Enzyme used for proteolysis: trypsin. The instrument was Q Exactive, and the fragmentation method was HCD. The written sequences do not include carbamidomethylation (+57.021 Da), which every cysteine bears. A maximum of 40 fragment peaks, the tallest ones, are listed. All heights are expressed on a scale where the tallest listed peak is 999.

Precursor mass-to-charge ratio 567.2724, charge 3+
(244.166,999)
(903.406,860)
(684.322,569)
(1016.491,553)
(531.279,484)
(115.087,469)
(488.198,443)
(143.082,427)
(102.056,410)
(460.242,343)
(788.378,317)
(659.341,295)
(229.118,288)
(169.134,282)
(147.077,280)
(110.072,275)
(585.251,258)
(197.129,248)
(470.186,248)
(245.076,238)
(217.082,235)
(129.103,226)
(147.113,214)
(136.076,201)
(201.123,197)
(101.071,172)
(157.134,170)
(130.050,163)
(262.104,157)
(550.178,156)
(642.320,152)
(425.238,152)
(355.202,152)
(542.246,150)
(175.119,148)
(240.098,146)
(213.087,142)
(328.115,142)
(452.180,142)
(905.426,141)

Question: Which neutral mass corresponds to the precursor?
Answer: That works out to 1698.795 Da: (m/z − 1.00728) × 3.

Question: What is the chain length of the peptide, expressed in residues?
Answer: Residue count: 16.

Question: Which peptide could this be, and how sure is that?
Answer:
1. AAETDPVIDEQASEPK (99%)

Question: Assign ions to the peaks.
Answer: 147.113 y1, 244.166 y2, 460.242 y4, 531.279 y5, 659.341 y6, 788.378 y7, 903.406 y8, 1016.491 y9, 143.082 b2, 488.198 b5, 585.251 b6, 684.322 b7, 129.103 y1-H2O, 355.202 y3-H2O, 470.186 b5-H2O, 115.087 a2, 169.134 PV-CO internal, 197.129 PV internal, 201.123 ID-CO internal, 213.087 DP internal, 217.082 TD internal, 229.118 ID internal, 245.076 DE internal, 425.238 DPVI internal, 101.071 imm(Q), 102.056 imm(E)

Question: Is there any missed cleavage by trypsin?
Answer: Missed sites: 0.

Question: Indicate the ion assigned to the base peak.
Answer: The m/z 244.166 peak is y2, meaning the last 2 residues (PK), charge 1+.